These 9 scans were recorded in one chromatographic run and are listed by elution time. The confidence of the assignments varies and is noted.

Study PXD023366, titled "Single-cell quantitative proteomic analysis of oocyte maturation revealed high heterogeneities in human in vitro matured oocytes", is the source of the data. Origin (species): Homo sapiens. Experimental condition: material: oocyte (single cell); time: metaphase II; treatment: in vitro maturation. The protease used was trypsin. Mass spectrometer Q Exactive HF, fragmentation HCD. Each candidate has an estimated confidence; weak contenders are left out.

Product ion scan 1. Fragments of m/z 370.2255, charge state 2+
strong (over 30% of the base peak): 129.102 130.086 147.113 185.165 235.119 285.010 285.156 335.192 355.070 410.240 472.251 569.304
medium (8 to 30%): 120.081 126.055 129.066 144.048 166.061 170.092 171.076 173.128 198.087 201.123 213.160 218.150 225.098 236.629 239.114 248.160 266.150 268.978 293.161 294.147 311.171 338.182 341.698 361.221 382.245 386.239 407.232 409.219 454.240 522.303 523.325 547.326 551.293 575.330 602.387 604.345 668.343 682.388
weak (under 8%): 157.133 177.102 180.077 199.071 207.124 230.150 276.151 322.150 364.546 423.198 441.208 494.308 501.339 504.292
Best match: HTLGLAK
Certainty: firm, 99%
PTMs: none | Monoisotopic mass: 738.4388 Da | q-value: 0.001 | Cleavage: one end was not made by the enzyme
Fragment assignments:
129.102 y1-H2O
130.086 y1-NH3
147.113 y1
201.123 y2-NH3
218.150 y2
239.114 b2
361.221 p-H2O++
409.219 b4
494.308 a5
501.339 y5
504.292 b5-H2O
522.303 b5
575.330 b6-H2O
602.387 y6

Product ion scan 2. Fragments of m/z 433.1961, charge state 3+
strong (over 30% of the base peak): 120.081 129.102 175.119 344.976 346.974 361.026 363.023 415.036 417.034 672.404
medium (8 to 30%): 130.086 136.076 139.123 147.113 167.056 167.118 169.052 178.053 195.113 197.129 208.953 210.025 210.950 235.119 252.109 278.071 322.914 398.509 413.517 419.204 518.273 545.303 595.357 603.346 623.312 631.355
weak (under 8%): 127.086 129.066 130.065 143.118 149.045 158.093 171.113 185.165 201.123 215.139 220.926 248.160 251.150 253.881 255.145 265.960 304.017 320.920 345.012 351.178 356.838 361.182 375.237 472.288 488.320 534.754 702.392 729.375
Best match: none found

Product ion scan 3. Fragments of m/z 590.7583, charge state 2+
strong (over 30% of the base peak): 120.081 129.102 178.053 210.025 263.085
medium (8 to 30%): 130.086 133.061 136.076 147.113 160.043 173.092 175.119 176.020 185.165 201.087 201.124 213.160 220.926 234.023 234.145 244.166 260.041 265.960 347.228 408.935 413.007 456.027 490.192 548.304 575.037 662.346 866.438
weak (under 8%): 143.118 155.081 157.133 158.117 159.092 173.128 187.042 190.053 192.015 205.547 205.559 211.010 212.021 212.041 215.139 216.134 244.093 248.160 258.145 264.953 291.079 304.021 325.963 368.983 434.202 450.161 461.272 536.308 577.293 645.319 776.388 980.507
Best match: C(pyrocam)FNNNSNLSK
Certainty: fair, 75%
Fragment assignments:
120.081 immonium F
129.102 y1-H2O
130.086 y1-NH3
147.113 y1
216.134 y2-H2O
234.145 y2
263.085 a2
291.079 b2
347.228 y3
461.272 y4
548.304 y5
645.319 y6-NH3
662.346 y6
776.388 y7

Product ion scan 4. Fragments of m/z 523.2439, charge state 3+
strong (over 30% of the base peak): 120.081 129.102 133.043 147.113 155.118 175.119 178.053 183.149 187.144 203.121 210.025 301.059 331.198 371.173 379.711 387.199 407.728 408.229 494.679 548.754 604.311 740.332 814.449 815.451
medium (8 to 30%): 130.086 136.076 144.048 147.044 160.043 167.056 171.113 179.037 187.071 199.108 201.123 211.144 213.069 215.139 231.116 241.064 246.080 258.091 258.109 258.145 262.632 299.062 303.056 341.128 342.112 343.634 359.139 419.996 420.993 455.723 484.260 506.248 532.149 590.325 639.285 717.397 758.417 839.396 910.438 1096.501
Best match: C(cam)PTLGEAVTDHPDR
Certainty: firm, 99%
PTMs: carbamidomethylation on C1 | Monoisotopic mass: 1566.7097 Da | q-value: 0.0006 | Cleavage: one end was not made by the enzyme
Fragment assignments:
133.043 a1
175.119 y1
258.091 b2
258.109 int GEA
262.632 y4++
341.128 b3-H2O
359.139 b3
387.199 y3
455.723 y8++
506.248 y4-H2O
548.754 y10++
639.285 y5
740.332 y6
839.396 y7
910.438 y8
1096.501 y10

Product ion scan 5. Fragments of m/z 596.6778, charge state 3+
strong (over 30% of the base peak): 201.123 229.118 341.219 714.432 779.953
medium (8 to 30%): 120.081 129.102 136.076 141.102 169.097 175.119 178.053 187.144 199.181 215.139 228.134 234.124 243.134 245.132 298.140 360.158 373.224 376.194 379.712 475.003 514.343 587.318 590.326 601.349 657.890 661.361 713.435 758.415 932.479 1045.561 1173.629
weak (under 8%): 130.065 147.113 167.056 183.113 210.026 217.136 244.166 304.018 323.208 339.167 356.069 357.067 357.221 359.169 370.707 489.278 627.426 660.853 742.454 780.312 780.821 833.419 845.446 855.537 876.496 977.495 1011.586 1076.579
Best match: not identified

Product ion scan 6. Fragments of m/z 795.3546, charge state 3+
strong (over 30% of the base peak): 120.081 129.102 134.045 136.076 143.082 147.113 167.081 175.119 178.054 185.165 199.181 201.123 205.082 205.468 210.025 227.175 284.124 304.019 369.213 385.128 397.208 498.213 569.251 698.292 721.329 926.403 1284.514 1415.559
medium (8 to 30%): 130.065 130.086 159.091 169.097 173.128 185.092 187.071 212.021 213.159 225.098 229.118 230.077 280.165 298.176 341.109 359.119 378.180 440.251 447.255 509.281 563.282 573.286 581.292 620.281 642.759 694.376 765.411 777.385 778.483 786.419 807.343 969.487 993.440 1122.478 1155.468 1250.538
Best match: SHC(cam)IAEVENDEMPADLPSLAAD
Certainty: firm, 99%
PTMs: carbamidomethylation on C3 | Monoisotopic mass: 2383.0308 Da | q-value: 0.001 | Cleavage: one end was not made by the enzyme
Fragment assignments:
134.045 y1
187.071 y2-H2O
205.082 y2
225.098 b2
280.165 int LPS-H2O
284.124 int PAD
298.176 int LPS
341.109 int END-H2O
359.119 int END
369.213 int PSLA
385.128 b3
397.208 int PADL
440.251 int PSLAA
498.213 b4
569.251 b5
573.286 y6
581.292 int PADLPS
642.759 b11++
698.292 b6
926.403 b8
969.487 y10
1155.468 b10
1284.514 b11
1415.559 b12

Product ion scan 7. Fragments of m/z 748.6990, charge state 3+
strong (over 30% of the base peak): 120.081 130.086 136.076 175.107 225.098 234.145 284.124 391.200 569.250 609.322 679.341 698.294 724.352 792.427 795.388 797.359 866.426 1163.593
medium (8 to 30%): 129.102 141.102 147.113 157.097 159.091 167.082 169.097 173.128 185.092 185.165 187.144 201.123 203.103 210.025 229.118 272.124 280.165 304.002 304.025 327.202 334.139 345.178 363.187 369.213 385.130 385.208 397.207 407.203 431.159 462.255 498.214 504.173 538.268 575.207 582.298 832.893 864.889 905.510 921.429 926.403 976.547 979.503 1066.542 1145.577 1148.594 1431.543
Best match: TTSLILDTPQAADLDEFPM(ox)K with a sodium ion in place of a proton (+21.982 Da); the site is not settled
Certainty: tentative, 40%
Fragment assignments:
120.081 immonium F
129.102 y1-H2O
130.086 y1-NH3
147.113 y1
175.107 a2
185.092 b2-H2O
203.103 b2
272.124 b3-H2O
327.202 y3-CH4SO
385.208 b4-H2O
391.200 y3
538.268 y4
832.893 y15-CH4SO++
864.889 y15++
921.429 y16++
1145.577 b11-H2O
1163.593 b11

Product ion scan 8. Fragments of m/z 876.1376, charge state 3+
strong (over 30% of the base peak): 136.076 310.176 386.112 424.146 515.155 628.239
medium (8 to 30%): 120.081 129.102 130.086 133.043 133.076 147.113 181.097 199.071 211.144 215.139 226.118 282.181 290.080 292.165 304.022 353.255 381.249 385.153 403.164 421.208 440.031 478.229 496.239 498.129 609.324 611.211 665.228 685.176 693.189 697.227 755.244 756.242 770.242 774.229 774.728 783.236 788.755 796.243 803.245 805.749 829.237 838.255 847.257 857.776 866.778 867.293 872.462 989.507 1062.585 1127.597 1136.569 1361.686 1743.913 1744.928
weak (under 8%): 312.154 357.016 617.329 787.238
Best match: ELC(cam)VPLAVPYLDKPPTPLHFYR picked at isotope +1
Certainty: tentative, 60%
Fragment assignments:
120.081 immonium F
133.043 immonium C(cam)
136.076 immonium Y
215.139 a2
385.153 b3-H2O
403.164 b3
872.462 y14++
1062.585 y18++
1127.597 y9
1743.913 y14
1744.928 y14 isotope

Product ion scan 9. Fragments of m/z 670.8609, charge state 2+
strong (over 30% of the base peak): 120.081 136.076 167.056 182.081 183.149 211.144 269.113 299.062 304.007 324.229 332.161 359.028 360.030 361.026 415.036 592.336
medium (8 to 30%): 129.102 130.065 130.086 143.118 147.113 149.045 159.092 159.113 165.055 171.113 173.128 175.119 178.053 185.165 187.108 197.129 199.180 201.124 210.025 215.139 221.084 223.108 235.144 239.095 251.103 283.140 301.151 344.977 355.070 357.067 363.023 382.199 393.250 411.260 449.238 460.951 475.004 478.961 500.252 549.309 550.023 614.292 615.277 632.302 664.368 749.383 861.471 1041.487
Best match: VSYVNSVPLLSY
Certainty: firm, 99%
PTMs: none | Monoisotopic mass: 1339.7024 Da | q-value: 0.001 | Cleavage: one end was not made by the enzyme
Fragment assignments:
136.076 immonium Y
159.113 a2
182.081 y1
187.108 b2
251.103 y2-H2O
269.113 y2
283.140 int VNS-H2O
301.151 int VNS
324.229 int PLL
332.161 b3-H2O
382.199 y3
411.260 int PLLS
449.238 b4
592.336 y5
632.302 b6-H2O
749.383 b7